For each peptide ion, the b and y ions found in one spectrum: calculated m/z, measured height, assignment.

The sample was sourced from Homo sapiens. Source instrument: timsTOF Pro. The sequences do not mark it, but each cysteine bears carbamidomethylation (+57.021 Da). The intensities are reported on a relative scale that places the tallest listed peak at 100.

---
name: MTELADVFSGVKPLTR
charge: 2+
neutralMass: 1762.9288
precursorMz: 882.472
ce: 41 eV
productMz: [362.138,546.259,661.286,713.467,1004.589,1051.476,1278.640]
intensity: [94,100,70,75,73,91,58]
label: ["b3+","b5+","b6+","y6+","y9+","b10+","b12+"]

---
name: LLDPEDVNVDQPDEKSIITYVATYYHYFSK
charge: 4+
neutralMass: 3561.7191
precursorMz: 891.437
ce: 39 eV
productMz: [227.175,342.202,381.213,544.277,568.298,590.277,639.811,771.867,782.393,844.399,896.436,928.467,954.465,995.504,1057.036,1179.547,1278.615,1284.618,1334.152]
intensity: [47,100,5,17,34,22,7,23,43,42,46,40,33,40,39,40,33,52,5]
label: ["b2+","b3+","y3+","y4+","b5+","y9++","y10++","y12++","b7+","y6+","b8+","y15++","b17++","b9+","y17++","y9+","y10+","y21++","y22++"]

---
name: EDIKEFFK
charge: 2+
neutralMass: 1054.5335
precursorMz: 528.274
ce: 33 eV
productMz: [294.181,358.161,441.250,486.256,570.292,762.367,926.498]
intensity: [54,100,52,36,46,5,35]
label: ["y2+","b3+","y3+","b4+","y4+","b6+","y7+"]

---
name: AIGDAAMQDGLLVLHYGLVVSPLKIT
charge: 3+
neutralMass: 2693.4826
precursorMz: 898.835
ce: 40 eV
productMz: [357.177,361.245,428.214,474.329,571.381,630.292,658.413,720.435,757.482,758.350,769.969,911.564,919.977,969.077,969.511,1026.656,1033.106,1098.627,1134.145,1156.567,1169.664,1255.688,1368.719,1538.930]
intensity: [61,53,39,64,34,36,17,70,41,39,98,100,88,69,52,33,82,84,47,21,53,14,19,18]
label: ["b4+","y3+","b5+","y4+","y5+","b7+","y6+","y13++","y7+","b8+","y14++","y17++","b18++","y18++","b19++","y10+","y19++","y20++","y21++","b12+","y22++","y24++","b14+","y14+"]